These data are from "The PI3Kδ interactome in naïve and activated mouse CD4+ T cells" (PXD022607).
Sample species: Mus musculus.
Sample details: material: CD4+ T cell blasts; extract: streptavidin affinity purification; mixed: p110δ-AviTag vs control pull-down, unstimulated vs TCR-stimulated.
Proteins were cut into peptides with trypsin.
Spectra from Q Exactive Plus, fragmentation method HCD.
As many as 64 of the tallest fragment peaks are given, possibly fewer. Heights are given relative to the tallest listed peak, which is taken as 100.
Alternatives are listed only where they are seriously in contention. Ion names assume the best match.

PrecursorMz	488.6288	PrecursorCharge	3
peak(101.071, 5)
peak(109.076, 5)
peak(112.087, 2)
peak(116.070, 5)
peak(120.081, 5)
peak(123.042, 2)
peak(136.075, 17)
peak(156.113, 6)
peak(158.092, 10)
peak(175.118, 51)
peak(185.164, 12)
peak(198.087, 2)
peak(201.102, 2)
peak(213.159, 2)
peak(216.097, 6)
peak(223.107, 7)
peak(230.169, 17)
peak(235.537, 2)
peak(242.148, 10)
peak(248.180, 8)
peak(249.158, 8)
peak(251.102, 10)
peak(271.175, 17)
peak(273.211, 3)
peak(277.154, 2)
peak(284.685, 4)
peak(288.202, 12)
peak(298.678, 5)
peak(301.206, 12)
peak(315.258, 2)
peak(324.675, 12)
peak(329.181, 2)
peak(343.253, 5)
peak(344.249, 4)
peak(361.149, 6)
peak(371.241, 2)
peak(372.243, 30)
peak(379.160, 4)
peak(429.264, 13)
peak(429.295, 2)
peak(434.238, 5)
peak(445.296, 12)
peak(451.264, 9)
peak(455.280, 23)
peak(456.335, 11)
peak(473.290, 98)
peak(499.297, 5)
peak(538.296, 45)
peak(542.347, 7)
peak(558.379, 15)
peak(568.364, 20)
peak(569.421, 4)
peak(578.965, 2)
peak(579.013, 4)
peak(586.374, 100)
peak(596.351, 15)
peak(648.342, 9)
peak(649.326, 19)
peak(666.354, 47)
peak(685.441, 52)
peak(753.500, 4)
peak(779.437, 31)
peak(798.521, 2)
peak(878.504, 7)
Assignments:
175.118  y1 +R
288.202  y2 +L
451.264  y3 +Y
538.296  y4 +S
666.354  y5 +Q
779.437  y6 +I
878.504  y7 +V
301.206  b1 +[TMT6plex]-A
372.243  b2 +A
473.290  b3 +T
586.374  b4 +I
685.441  b5 +V
798.521  b6 +I
158.092  y1-NH3
271.175  y2-NH3
434.238  y3-NH3
648.342  y5-H2O
649.326  y5-NH3
324.675  y5-H2O++
455.280  b3-H2O
568.364  b4-H2O
273.211  a1
344.249  a2
445.296  a3
558.379  a4
185.164  int. IV-CO
198.087  int. QS-H2O
213.159  int. IV
216.097  int. QS
223.107  int. SY-CO
242.148  int. IQ
249.158  int. YL-CO
251.102  int. SY
277.154  int. YL
329.181  int. IQS
361.149  int. QSY-H2O
379.160  int. QSY
101.071  immonium Q
112.087  immonium R-NH3
136.075  immonium Y
230.169  tag ion
Best match: [TMT6plex]-AATIVIQSYLR, 0.99
Elemental formula: C64[13C]4H115N16[15N]O18
Mass error: -4.4 ppm
Explained intensity: 86%
Cleavages seen: 10 of 10
Source protein: Unconventional myosin-Va (Myo5a, Q99104)
Residues: 839-849
Species: Mus musculus
Neutral mass: 1462.865 Da